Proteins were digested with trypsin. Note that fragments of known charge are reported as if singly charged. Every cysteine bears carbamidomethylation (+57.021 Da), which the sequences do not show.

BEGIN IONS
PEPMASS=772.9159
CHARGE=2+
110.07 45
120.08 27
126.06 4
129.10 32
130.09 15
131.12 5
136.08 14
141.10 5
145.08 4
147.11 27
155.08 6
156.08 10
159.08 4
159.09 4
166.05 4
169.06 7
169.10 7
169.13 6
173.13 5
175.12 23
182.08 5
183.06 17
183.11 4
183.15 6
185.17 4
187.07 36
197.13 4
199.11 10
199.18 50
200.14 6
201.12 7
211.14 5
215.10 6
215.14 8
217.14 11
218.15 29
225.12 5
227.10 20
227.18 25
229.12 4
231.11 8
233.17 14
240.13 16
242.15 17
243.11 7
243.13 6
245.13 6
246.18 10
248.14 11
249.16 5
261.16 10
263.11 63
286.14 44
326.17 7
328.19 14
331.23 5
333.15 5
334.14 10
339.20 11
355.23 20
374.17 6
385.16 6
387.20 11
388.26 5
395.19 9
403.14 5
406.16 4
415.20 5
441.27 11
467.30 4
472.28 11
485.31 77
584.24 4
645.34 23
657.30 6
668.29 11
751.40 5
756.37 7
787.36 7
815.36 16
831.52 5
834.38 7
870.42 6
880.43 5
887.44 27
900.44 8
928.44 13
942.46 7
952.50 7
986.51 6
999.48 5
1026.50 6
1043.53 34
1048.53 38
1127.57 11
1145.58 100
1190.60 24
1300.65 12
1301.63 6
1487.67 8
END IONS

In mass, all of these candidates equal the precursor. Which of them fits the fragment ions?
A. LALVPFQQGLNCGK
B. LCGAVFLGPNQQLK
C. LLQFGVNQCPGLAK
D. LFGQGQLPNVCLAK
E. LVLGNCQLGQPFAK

Candidate C, LLQFGVNQCPGLAK.

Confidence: confident
Fragment ions: 147.11 -> y1, 218.15 -> y2, 331.23 -> y3, 388.26 -> y4, 485.31 -> y5, 645.34 -> y6, 387.20 -> y7^2+, 887.44 -> y8, 986.51 -> y9, 1043.53 -> y10, 1190.60 -> y11, 227.18 -> b2, 355.23 -> b3, 129.10 -> y1-18, 130.09 -> y1-17, 200.14 -> y2-18, 201.12 -> y2-17, 756.37 -> y7-17, 870.42 -> y8-17, 1026.50 -> y10-17, 1301.63 -> y12-17, 199.18 -> a2, 242.15 -> internal-GLA, 333.15 -> internal-QFG, 339.20 -> internal-PGLA, 403.14 -> internal-NQC, 120.08 -> imm(F)